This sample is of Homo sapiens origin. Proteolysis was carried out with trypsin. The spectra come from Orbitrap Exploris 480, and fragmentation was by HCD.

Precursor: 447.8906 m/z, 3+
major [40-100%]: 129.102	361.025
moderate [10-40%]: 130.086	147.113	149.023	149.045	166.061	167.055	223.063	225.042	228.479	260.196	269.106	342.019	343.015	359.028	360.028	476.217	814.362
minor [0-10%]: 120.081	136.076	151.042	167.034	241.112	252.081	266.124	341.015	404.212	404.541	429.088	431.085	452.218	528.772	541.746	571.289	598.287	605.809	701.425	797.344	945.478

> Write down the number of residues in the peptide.
Residues: 11.

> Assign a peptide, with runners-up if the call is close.
MHQDEGLRDLK
Match confidence: secure, 99%

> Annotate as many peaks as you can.
129.102 → y1-H2O
130.086 → y1-NH3
147.113 → y1
241.112 → a2
260.196 → y2
269.106 → b2
404.212 → y10^3
528.772 → y9-NH3^2
541.746 → b9^2
598.287 → b10^2
605.809 → y10^2
701.425 → y6